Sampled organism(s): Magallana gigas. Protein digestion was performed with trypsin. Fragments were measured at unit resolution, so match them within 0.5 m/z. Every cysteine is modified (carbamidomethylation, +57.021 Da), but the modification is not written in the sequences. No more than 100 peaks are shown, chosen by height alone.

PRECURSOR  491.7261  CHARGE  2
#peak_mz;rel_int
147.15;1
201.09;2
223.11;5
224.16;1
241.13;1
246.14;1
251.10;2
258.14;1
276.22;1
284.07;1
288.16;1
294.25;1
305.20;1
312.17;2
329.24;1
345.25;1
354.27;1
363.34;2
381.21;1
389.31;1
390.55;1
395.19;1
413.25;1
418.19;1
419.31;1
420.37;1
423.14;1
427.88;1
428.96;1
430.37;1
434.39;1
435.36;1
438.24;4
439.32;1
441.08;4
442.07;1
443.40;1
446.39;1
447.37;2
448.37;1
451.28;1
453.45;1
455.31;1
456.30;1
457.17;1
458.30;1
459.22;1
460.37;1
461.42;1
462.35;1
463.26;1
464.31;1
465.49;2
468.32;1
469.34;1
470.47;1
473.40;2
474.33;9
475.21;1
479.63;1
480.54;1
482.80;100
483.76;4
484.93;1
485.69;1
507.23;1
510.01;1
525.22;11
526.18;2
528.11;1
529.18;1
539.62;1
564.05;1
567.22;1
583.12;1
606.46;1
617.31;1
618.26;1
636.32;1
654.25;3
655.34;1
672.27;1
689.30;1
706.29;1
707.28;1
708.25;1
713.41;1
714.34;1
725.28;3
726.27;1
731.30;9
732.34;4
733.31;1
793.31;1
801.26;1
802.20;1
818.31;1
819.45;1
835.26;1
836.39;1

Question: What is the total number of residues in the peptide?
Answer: 9 residues in total.

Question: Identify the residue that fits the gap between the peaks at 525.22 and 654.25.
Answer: They sit 129.03 apart, and that matches glutamate (E) (residue mass 129.04).

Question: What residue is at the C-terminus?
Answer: K = lysine.

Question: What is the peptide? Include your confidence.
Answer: QEAESGSFK (prob. 0.99)

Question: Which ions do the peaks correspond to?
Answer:
438.24	y4
525.22	y5
654.25	y6
725.28	y7
312.17	b3-NH3
441.08	b4-NH3
482.80	p-H2O++
439.32	y4 13C
442.07	b4-NH3 13C
526.18	y5 13C
655.34	y6 13C
726.27	y7 13C

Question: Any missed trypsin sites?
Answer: No missed sites.

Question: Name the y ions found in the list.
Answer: y4, y5, y6 and y7.

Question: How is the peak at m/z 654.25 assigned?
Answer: m/z 654.25 is labelled y6, which refers to the last 6 residues (ESGSFK), charge 1+.